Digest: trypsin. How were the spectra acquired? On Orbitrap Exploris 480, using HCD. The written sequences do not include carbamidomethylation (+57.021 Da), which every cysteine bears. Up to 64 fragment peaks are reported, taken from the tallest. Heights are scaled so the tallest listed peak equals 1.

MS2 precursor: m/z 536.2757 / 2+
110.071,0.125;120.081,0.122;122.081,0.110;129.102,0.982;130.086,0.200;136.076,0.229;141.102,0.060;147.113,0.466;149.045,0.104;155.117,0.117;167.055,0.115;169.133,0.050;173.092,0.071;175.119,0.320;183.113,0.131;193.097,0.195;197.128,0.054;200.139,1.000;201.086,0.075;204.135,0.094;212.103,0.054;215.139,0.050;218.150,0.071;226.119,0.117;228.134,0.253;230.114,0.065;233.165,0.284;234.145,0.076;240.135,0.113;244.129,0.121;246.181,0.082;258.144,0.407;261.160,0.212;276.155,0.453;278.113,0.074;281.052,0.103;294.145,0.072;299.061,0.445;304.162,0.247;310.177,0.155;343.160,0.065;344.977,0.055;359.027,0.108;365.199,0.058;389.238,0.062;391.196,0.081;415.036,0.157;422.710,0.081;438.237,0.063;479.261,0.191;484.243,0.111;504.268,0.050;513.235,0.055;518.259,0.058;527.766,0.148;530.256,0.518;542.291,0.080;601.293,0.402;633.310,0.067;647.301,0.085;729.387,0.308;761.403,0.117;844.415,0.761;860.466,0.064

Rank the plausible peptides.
{"NIDKAPEER": "very high"}

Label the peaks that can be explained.
200.139: a2, 844.415: y7, 530.256: y4, 601.293: y5, 175.119: y1, 729.387: y6, 228.134: b2, 304.162: y2, 527.766: precursor-NH3^2, 422.710: y7^2, 542.291: b5, 343.160: b3, 365.199: y6^2, 513.235: y4-NH3

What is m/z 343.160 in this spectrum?
Peak at m/z 343.160, assigned b3: the first 3 residues (NID), charge 1+.

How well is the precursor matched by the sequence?
The m/z calculates to 536.2751, so the error is +1.1 ppm.

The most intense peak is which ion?
Assignment for m/z 200.139: a2, i.e. the first 2 residues (NI), charge 1+, minus CO.